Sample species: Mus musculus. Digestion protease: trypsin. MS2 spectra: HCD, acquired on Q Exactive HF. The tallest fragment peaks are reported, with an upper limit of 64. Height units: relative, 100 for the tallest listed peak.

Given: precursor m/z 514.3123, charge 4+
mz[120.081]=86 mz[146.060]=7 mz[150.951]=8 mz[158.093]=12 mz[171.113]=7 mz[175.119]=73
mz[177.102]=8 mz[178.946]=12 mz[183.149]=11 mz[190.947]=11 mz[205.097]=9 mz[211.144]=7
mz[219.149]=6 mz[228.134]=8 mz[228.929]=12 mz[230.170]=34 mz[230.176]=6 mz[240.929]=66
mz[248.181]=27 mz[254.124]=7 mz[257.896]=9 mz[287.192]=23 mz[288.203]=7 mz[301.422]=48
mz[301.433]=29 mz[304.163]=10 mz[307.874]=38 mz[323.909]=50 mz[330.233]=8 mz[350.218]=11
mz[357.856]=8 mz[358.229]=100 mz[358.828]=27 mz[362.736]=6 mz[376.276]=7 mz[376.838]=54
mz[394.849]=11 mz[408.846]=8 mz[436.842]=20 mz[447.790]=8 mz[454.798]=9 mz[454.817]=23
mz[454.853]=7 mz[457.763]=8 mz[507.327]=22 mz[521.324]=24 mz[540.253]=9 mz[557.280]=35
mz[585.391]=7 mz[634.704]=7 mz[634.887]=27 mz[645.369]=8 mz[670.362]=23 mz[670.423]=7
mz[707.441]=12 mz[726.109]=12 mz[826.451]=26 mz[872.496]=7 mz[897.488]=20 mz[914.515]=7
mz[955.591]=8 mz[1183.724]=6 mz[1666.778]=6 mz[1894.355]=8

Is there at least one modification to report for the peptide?
The answer is yes: a TMT 6/10/11-plex tag on the N-terminus.

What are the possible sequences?
- [+229.1629]-GAPLRLGFVAGVINRER	0.99

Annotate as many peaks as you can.
120.08: immonium F | 158.09: y1-NH3+ | 171.11: int. LG | 175.12: y1+ | 177.10: int. GF-CO | 183.15: int. PL-CO | 205.10: int. GF | 211.14: int. PL | 228.13: int. IN | 230.17: tag ion | 287.19: b1+ | 304.16: y2+ | 330.23: a2+ | 358.23: b2+ | 362.74: b5++ | 447.79: b7++ | 457.76: y8++ | 521.32: b8++ | 557.28: y4-NH3+ | 634.89: b11++ | 670.36: y5-NH3+ | 707.44: b5-NH3+ | 826.45: y7-NH3+ | 897.49: y8-NH3+ | 914.52: y8+

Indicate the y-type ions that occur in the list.
y1, y2 and y8.

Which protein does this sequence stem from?
V-type proton ATPase 116 kDa subunit a 1 (Atp6v0a1, Q9Z1G4), residues 170 to 186.

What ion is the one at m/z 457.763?
m/z 457.763 is labelled y8++, which refers to the last 8 residues (AGVINRER), charge 2+.

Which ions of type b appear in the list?
b1, b2, b5, b7, b8 and b11.